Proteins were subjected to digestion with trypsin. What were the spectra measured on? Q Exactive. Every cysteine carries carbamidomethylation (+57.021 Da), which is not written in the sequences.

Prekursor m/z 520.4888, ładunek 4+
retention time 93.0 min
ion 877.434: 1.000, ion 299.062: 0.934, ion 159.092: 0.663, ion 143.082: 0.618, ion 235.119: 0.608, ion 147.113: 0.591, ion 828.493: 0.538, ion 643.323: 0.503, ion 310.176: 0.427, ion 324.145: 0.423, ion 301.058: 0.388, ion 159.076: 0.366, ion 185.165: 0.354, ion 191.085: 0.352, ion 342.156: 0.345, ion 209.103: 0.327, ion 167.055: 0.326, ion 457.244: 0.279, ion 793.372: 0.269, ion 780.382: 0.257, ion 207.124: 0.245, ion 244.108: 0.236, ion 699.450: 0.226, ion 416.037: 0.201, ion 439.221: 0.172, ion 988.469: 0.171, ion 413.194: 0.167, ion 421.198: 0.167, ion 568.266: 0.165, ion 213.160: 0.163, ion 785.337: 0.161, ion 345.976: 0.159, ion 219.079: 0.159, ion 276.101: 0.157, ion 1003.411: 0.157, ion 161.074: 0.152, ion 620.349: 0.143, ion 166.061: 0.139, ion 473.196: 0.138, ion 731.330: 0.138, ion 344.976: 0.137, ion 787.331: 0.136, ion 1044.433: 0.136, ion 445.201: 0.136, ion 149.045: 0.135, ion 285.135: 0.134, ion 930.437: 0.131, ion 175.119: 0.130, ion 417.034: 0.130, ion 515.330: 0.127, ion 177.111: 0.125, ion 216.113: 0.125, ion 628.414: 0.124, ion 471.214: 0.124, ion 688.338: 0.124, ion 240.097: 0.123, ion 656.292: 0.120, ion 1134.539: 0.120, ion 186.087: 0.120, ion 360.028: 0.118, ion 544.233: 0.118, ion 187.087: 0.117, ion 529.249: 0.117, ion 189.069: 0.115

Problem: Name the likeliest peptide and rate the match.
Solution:
* ASMGFHAGWEQPHWFYK (0.99)

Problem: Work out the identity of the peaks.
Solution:
147.11 y1
310.18 y2
457.24 y3
643.32 y4
780.38 y5
877.43 y6
439.22 y6^2+
1134.54 y8
793.37 y12^2+
529.25 y12^3+
159.08 b2
988.47 y7-NH3
276.10 internal-SMG
342.16 internal-GFH
413.19 internal-GFHA
421.20 internal-PHW
471.21 internal-HWF
473.20 internal-MGFH
568.27 internal-PHWF
731.33 internal-PHWFY
159.09 W immonium

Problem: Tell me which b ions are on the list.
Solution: b2.

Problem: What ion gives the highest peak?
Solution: The peak at m/z 877.434 belongs to y6, i.e. the last 6 residues (PHWFYK), charge 1+.